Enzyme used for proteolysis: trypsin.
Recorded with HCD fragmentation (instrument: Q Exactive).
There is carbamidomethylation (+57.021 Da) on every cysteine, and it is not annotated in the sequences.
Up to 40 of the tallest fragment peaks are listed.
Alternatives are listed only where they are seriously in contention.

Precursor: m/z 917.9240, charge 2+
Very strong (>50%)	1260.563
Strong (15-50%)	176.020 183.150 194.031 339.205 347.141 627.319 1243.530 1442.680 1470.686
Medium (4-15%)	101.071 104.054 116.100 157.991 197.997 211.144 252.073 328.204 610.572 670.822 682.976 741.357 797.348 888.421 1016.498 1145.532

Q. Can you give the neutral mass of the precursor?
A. The expression (m/z − 1.00728) × 2 evaluates to 1833.833 Da.

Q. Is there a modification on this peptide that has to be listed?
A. Negative.

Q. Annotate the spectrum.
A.
* 627.319 = b5
* 741.357 = b6
* 888.421 = b7
* 1016.498 = b8
* 1145.532 = b9
* 1260.563 = b10
* 1470.686 = b12
* 347.141 = y3-H2O
* 1243.530 = b10-NH3
* 183.150 = PI-CO internal
* 211.144 = PI internal
* 101.071 = immonium Q
* 104.054 = immonium M

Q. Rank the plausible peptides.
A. RNLQDNFQEDPIQMS (prob. 0.99)

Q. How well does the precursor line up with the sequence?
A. The expected m/z is 917.9231, making the error +1.0 ppm.